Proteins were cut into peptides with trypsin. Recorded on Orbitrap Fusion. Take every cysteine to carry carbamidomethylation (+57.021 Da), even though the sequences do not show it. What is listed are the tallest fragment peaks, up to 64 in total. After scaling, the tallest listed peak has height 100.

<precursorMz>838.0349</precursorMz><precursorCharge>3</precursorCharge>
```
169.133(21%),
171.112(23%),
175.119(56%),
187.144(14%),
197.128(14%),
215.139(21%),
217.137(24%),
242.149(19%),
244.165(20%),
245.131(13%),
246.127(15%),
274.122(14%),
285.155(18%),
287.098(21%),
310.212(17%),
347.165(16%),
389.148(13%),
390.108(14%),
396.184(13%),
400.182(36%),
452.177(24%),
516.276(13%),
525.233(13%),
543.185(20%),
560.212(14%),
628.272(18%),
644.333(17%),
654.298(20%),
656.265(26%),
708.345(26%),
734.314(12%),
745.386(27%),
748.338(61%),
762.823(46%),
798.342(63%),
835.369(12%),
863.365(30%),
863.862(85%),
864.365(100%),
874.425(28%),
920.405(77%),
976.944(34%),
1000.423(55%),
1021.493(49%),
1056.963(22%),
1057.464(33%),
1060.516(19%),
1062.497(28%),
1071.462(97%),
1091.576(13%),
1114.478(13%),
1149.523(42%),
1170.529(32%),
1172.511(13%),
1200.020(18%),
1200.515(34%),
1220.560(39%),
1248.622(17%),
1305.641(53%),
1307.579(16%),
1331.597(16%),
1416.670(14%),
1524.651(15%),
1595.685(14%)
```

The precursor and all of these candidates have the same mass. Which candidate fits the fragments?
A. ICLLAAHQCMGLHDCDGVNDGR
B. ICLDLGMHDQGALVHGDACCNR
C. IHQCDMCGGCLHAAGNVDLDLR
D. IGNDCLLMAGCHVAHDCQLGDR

Pick D, IGNDCLLMAGCHVAHDCQLGDR. Counting the matched b and y ions gives 4 for A, 3 for B, 2 for C and 23 for D.

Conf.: near certain, 99%
Peak identities: y1 175.119 | y3 347.165 | y6 748.338 | y7 863.365 | y8 1000.423 | y9 1071.462 | y10 1170.529 | y11 1307.579 | y11++ 654.298 | y12++ 734.314 | y13 1524.651 | y13++ 762.823 | y14 1595.685 | y14++ 798.342 | y15++ 863.862 | y16++ 920.405 | y17++ 976.944 | y18++ 1056.963 | y19++ 1114.478 | b2 171.112 | b3 285.155 | b4 400.182 | b5 560.212 | b5-NH3 543.185 | b6-NH3 656.265 | internal LM-CO 217.137 | internal QL 242.149 | internal LM 245.131 | internal CL-CO 246.127 | internal CL 274.122 | internal GND 287.098 | internal DCL 389.148 | internal NDC 390.108 | y15++ isotope 864.365 | y18++ isotope 1057.464